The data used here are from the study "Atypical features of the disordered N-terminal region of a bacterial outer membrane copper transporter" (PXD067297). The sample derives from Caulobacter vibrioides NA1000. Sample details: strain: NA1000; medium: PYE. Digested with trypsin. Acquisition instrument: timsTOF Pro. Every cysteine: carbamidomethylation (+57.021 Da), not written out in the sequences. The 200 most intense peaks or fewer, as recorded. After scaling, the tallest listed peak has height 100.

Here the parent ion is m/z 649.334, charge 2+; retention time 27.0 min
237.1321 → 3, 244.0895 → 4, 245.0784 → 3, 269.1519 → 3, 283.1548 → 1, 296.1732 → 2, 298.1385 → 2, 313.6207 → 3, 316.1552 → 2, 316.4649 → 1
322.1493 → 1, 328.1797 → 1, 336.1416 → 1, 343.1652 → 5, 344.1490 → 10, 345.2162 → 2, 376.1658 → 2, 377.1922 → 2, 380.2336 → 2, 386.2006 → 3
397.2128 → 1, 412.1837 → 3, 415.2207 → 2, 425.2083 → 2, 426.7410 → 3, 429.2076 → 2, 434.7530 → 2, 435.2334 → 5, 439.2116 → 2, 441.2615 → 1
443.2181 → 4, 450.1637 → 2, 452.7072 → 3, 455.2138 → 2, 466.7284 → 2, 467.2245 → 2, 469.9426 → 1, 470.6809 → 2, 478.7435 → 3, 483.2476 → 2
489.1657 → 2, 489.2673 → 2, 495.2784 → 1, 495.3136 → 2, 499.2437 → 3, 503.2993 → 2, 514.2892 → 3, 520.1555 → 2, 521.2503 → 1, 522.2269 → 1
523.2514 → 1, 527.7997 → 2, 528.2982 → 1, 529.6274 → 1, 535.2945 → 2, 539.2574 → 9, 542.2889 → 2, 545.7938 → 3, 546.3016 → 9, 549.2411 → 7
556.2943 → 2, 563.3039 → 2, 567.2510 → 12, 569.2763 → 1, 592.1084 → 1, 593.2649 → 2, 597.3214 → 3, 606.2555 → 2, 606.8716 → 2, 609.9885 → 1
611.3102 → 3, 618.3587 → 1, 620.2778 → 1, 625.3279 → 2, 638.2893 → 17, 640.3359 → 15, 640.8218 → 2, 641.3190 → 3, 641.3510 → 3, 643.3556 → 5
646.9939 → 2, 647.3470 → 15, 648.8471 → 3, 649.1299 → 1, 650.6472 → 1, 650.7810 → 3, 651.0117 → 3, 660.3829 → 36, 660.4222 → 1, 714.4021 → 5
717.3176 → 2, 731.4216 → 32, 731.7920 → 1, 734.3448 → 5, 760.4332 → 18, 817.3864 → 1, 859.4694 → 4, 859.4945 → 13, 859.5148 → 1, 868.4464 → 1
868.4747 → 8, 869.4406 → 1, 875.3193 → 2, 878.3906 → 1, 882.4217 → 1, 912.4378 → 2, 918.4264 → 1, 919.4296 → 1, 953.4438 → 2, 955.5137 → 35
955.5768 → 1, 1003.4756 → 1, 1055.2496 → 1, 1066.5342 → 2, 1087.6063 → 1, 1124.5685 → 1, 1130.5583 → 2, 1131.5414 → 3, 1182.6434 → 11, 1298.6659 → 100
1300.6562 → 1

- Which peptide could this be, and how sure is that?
  DGAVSHAPAFLGR (high, 99%)

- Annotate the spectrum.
  244.0895 b_3, 343.1652 b_4, 377.1922 int. HAPA, 412.1837 b_5-H2O, 527.7997 y_10 2+, 528.2982 y_10 2+ isotope, 539.2574 a_6, 546.3016 y_5-NH3, 549.2411 b_6-H2O, 563.3039 y_11 2+, 567.2510 b_6, 620.2778 b_7-H2O, 638.2893 b_7, 640.3359 prec-H2O 2+, 640.8218 prec-NH3 2+, 641.3190 prec-NH3 2+ isotope, 643.3556 y_6-NH3, 660.3829 y_6, 714.4021 y_7-NH3, 717.3176 b_8-H2O, 731.4216 y_7, 868.4747 y_8, 953.4438 b_10, 955.5137 y_9, 1066.5342 b_11, 1182.6434 y_12

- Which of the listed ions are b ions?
  b3, b4, b6, b7, b10 and b11.

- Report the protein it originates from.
  DUF4167 domain-containing protein (CCNA_00920, A0A0H3C6N5), residues 304 to 316.

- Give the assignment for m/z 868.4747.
  Identity of m/z 868.4747: y_8 - the last 8 residues (HAPAFLGR), charge 1+.